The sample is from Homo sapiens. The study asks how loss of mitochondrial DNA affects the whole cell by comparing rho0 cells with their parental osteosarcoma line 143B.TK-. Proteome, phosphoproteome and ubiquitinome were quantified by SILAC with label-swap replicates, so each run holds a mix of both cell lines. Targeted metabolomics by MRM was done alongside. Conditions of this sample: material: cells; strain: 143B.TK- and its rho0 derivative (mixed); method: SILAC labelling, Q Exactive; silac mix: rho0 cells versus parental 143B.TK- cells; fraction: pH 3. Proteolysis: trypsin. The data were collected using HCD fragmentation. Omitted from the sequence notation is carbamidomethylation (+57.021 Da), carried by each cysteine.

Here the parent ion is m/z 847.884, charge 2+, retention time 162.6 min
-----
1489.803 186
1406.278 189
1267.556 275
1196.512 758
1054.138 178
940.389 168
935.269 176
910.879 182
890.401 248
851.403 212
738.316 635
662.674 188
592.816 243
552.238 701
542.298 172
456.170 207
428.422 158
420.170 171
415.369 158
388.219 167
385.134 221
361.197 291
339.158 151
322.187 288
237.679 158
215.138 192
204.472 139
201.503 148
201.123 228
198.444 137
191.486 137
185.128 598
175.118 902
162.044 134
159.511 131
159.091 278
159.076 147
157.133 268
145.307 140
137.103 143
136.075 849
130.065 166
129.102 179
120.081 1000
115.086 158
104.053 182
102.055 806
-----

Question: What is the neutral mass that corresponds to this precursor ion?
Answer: 1693.753 Da, found by subtracting 1.00728 from the m/z and multiplying the difference by 2.

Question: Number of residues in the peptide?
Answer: Length: 14 residues.

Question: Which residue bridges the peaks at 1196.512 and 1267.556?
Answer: Between the peaks lies a gap of 71.044, matching alanine (A), for which the residue mass is 71.037.

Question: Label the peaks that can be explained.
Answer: y1 = 175.118; y2 = 322.187; y4 = 552.238; y5 = 738.316; y6 = 851.403; y9 = 1196.512; y10 = 1267.556; b2 = 185.128; a2 = 157.133; internal AS = 159.076; imm(E) = 102.055; imm(F) = 120.081; imm(W) = 159.091

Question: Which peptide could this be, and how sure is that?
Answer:
1. ALDQASEEIWN[Deamidated]DFR, 99%